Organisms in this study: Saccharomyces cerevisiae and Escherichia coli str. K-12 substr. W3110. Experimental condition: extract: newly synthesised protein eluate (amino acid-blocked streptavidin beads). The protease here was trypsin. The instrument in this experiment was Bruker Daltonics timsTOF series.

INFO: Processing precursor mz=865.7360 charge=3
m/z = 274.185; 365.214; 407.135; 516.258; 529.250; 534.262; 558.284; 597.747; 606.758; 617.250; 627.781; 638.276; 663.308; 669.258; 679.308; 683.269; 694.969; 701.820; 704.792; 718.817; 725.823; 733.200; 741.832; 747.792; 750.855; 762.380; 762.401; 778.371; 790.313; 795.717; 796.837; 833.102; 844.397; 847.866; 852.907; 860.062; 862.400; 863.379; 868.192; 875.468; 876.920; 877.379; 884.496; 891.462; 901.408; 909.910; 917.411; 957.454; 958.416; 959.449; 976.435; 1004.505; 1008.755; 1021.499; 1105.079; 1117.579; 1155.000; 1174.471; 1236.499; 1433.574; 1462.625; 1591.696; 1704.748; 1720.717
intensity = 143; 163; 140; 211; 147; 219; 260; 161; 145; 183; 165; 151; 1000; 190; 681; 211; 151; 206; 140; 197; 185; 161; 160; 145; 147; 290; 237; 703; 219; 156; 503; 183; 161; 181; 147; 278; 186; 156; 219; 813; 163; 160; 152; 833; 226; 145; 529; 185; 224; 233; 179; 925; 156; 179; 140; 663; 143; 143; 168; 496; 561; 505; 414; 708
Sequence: LNKC[+57.0215]DM[+15.9949]VDDEELLELVEMEVR, very high
Monoisotopic mass: 2594.1914 Da; Backbone bonds with an ion: 11 of 20; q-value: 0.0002; Species: Escherichia coli; Neutral mass: 2594.186 Da; Order taken from the database: L1-C4, D5-V7, D8-E10, M18-E19, V20-R21
Identified fragments:
| m/z | ion |
|---|---|
| 274.185 | y2+ |
| 516.258 | b4+ |
| 534.262 | y4+ |
| 663.308 | y5+ |
| 683.269 | b11++ |
| 762.380 | y6+ |
| 844.397 | parent-CH4SO+++ |
| 860.062 | parent-NH3+++ |
| 875.468 | y7+ |
| 877.379 | b7+ |
| 917.411 | b15++ |
| 1004.505 | y8+ |
| 1117.579 | y9+ |
| 1236.499 | b10+ |
| 1591.696 | b13+ |
| 1720.717 | b14+ |